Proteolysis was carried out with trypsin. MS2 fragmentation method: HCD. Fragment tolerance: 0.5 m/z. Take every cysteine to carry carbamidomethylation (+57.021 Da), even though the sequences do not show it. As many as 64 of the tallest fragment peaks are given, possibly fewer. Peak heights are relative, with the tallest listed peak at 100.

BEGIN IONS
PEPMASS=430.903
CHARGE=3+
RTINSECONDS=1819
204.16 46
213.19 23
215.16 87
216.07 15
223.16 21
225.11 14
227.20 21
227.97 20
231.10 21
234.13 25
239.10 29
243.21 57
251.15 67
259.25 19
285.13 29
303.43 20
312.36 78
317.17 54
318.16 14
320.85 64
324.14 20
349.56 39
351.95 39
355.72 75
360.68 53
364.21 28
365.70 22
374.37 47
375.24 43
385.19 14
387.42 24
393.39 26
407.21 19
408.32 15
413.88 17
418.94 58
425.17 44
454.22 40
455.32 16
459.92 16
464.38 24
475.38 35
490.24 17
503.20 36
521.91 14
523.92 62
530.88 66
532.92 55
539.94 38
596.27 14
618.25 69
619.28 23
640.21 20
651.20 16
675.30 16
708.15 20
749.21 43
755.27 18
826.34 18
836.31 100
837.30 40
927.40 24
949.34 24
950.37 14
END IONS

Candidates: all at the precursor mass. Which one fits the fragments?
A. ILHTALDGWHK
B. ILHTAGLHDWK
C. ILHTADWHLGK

C, ILHTADWHLGK. Matching the b and y ions to the spectrum gives 8 for A, 10 for B and 17 for C.

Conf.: 99%
What each peak is:
204.16 y2
227.20 b2
317.17 y3
320.85 y5++
355.72 y9+++
364.21 b3
393.39 y10+++
413.88 y7++
425.17 precursor-H2O+++
454.22 y4
455.32 y4 isotope
464.38 y8++
532.92 y9++
640.21 y5
651.20 b6
755.27 y6
826.34 y7
927.40 y8